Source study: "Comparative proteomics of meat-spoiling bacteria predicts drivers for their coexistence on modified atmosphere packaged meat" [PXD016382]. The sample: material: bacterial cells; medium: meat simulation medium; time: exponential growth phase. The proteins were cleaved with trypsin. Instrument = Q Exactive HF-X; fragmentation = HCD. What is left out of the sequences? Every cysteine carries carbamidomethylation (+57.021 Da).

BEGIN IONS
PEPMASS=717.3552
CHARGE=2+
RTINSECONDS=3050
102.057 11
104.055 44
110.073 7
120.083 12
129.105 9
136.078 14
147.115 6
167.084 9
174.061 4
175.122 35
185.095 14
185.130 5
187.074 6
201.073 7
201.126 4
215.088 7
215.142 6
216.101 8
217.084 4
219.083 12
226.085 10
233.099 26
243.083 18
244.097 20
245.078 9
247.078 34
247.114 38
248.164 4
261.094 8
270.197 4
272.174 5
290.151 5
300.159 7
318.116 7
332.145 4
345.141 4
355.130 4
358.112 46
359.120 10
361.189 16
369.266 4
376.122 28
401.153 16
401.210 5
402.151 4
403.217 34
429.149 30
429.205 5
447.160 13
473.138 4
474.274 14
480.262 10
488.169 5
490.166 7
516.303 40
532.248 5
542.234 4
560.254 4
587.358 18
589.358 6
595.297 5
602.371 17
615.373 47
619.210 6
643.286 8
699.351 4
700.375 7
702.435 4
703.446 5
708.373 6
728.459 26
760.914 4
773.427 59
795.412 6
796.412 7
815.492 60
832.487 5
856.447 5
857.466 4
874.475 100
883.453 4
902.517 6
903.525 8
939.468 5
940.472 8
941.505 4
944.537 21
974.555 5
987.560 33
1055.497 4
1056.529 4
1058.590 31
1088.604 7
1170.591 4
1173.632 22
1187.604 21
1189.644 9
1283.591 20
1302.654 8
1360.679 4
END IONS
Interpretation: EMDALTGEIIADR - 0.90
Mods: none
Elemental formula: C59H100N16O23S
Mass error: +6.3 ppm
Intensity explained: 48%
Protein match: UvrABC system protein B (uvrB, A0A1D2LJC5)
Position in protein: 227-239
Taxon: Brochothrix thermosphacta
Precursor neutral mass: 1432.696 Da
Order not fixed by the main ion series: E1-M2, G7-E8
Ion assignments:
a1: 102.06
Imm-M: 104.06
y1: 175.12
int(AL): 185.13
int(DA): 187.07
int(LT): 215.14
int(MD-CO): 219.08
a2: 233.10
b2-H2O: 243.08
int(MD): 247.08
b2: 261.09
y2: 290.15
int(DAL): 300.16
int(MDA): 318.12
b3-H2O: 358.11
y3: 361.19
b3: 376.12
int(DALT): 401.21
b4-H2O: 429.15
b4: 447.16
y4: 474.27
b5-H2O: 542.23
y5: 587.36
b6-H2O: 643.29
y7: 773.43
y8: 874.48
y9: 987.56
y10: 1058.59
y11: 1173.63